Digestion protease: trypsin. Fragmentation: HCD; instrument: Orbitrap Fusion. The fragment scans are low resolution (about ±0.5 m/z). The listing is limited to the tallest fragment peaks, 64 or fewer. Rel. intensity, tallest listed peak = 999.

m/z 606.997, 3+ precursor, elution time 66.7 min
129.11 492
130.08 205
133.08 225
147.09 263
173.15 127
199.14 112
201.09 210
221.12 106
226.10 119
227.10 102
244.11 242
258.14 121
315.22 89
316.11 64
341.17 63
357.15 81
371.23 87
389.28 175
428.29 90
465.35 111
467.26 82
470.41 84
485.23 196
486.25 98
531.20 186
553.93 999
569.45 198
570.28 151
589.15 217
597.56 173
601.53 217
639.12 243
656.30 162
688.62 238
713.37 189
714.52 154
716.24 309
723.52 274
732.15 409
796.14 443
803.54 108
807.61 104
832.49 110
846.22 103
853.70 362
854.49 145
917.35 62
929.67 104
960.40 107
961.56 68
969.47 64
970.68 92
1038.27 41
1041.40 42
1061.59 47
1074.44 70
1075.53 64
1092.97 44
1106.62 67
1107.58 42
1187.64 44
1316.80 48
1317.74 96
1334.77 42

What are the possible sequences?
IDKQIDFRLWDLEK
Conf.: firm

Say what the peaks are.
129.11: y_1-H2O; 147.09: y_1; 201.09: a_2; 258.14: y_2-H2O; 357.15: b_3; 371.23: y_3-H2O; 389.28: y_3; 467.26: b_4-H2O; 485.23: b_4; 531.20: y_12+++; 553.93: y_8++; 569.45: y_13+++; 713.37: b_6; 716.24: b_11++; 732.15: y_11++; 796.14: y_12++; 803.54: y_6; 853.70: y_13++; 1106.62: y_8; 1107.58: y_8 13C; 1316.80: y_10-H2O; 1334.77: y_10

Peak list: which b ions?
b3, b4, b6 and b11.